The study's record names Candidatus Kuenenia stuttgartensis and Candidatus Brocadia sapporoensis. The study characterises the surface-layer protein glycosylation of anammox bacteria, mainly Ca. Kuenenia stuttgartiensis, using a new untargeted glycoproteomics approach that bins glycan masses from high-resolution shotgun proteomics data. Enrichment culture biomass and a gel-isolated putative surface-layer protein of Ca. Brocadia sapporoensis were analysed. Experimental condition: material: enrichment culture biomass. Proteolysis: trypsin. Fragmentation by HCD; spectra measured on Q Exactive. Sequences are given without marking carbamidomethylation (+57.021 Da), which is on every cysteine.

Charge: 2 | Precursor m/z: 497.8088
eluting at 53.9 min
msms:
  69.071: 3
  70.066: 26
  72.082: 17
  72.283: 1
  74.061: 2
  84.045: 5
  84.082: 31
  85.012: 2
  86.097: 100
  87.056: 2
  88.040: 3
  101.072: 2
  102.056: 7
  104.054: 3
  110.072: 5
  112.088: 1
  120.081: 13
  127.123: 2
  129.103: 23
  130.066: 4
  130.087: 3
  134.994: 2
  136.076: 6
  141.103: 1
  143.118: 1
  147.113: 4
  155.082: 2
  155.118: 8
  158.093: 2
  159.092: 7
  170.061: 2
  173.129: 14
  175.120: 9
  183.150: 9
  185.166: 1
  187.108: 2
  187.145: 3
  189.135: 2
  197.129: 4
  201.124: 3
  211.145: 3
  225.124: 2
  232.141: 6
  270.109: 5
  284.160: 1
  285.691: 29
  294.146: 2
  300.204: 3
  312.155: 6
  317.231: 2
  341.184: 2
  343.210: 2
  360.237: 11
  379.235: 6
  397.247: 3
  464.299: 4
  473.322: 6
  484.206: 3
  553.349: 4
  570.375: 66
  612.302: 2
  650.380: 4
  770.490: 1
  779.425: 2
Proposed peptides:
1. [Gln->pyro-Glu]-QLSIPIKGR, probability 99%
Mods: cyclisation to pyroglutamate on the N-terminus; Monoisotopic mass: 993.5971 Da; Intensity explained: 67%; Cleavages seen: 7 of 8; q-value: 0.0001; Source protein: Chaperonin GroEL (groEL, Q1PY41); Residues: 133-141; Order taken from the database: Q1-L2
Marked peaks:
175.120 y1 +R
232.141 y2 +G
360.237 y3 +K
473.322 y4 +I
570.375 y5 +P
285.691 y5^2
770.490 y7 +SI
225.124 b2 +[Gln->pyro-Glu]-QL
312.155 b3 +S
158.093 y1-17
343.210 y3-17
553.349 y5-17
294.146 b3-18
84.045 a1
197.129 a2
284.160 a3
173.129 internal LS-28
183.150 internal IP-28
201.124 internal LS
211.145 internal IP
70.066 imm P
84.082 imm K-17
86.097 imm L/I
101.072 imm Q
112.088 imm R-17